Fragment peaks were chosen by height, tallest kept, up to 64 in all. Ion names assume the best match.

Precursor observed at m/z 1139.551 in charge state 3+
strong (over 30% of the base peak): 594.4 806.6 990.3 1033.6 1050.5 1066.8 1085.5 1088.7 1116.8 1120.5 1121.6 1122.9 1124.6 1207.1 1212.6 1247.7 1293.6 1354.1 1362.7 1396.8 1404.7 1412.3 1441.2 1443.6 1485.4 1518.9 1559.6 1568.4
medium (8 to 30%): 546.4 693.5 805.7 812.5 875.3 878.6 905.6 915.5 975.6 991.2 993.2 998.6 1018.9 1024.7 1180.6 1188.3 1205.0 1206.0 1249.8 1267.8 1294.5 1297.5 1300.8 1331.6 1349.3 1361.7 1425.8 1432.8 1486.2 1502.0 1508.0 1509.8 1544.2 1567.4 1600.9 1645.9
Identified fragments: y6 594.4, y7 693.5, y8 806.6, y11 1120.5, y12 1267.8, y13 1396.8, y15 1600.9, y18^2 915.5, y21^2 1085.5, b11 1247.7, b25^2 1362.7, b26^2 1412.3, b29^2 1518.9, b30^2 1568.4, y12-H2O 1249.8, b29-H2O^2 1509.8, y11 iso1 1121.6
What it could be:
1. GQYGDVHIEFTPNETGAGFEFENAIVGGVVPR(+10.01)	strong, 90%
Chemical formula: C147[13C]6H224N36[15N]4O49 | Intensity explained: 32% | Cleavages seen: 11 of 31 | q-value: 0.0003 | Protein match: Elongation factor G (fusA, A6QEJ9) | Residues: 504-535 | Protein's organism: Staphylococcus aureus | Order not shown by the fragments: G1-T11, P12-E14, T15-A17, G18-F19, E22-A24, G27-V29, P31-R32

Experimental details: The biological material was derived from Staphylococcus aureus subsp. aureus str. Newman. Recorded for this sample: strain: Newman; material: cells; medium: chemically defined medium without methionine; treatment: methionine addition after methionine deprivation; dose: 10 mM methionine. Digestion was done with trypsin. MS2 resolution: low (0.5 m/z tolerance).